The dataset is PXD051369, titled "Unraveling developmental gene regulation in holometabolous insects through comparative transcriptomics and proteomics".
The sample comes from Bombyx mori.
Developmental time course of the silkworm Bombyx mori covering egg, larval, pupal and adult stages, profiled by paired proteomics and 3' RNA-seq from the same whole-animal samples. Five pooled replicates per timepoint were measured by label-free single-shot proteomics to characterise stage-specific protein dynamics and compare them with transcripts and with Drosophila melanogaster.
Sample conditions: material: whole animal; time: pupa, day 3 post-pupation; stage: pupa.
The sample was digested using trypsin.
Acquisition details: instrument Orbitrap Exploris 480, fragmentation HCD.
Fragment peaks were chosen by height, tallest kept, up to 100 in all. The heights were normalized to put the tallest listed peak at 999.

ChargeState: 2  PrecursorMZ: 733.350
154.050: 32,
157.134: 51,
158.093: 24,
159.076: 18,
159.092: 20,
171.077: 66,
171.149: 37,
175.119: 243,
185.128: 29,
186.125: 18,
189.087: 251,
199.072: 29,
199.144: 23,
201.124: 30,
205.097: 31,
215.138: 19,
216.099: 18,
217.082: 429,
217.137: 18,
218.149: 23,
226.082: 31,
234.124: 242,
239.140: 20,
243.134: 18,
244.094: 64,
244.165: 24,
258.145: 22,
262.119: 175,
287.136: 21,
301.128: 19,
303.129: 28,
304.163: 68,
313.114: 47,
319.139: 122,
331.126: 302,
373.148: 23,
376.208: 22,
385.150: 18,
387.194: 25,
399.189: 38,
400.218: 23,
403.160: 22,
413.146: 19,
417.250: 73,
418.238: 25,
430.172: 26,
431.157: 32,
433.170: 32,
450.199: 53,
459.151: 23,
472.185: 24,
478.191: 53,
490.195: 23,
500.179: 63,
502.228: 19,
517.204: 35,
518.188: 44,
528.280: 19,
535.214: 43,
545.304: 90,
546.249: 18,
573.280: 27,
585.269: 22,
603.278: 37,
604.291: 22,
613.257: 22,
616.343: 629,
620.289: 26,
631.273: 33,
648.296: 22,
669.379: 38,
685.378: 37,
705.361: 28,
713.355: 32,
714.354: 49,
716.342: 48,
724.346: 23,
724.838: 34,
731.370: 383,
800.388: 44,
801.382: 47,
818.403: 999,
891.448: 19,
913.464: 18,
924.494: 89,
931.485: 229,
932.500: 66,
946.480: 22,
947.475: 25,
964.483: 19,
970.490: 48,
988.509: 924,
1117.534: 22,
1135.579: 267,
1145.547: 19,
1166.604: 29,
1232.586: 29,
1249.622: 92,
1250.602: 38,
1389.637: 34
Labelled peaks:
- 175.12: y1
- 304.16: y2
- 417.25: y3
- 545.30: y4
- 616.34: y5
- 731.37: y6
- 818.40: y7
- 931.49: y8
- 988.51: y9
- 1135.58: y10
- 1249.62: y11
- 217.08: b2
- 331.13: b3
- 478.19: b4
- 535.21: b5
- 648.30: b6
- 158.09: y1-NH3
- 287.14: y2-NH3
- 400.22: y3-NH3
- 528.28: y4-NH3
- 713.36: y6-H2O
- 800.39: y7-H2O
- 801.38: y7-NH3
- 970.49: y9-H2O
- 1232.59: y11-NH3
- 199.07: b2-H2O
- 313.11: b3-H2O
- 517.20: b5-H2O
- 518.19: b5-NH3
- 631.27: b6-NH3
- 189.09: a2
- 303.13: a3
- 450.20: a4
- 724.35: p-H2O^2
- 724.84: p-NH3^2
- 201.12: int. LS
- 205.10: int. FG
- 215.14: int. LE-CO
- 216.10: int. EN-CO
- 226.08: int. EN-H2O
- 234.12: int. NF-CO
- 243.13: int. LE
- 244.09: int. EN
- 258.15: int. GLS
- 262.12: int. NF
- 319.14: int. NFG
Peptide call: SENFGLSN[+0.9840]AQLER 99%
PTMs: deamidation on N8; Calculated mass: 1464.6845 Da; Share of listed intensity explained: 80%; Bonds covered: 11 of 12; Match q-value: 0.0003; Residues the ladder does not order: S1-E2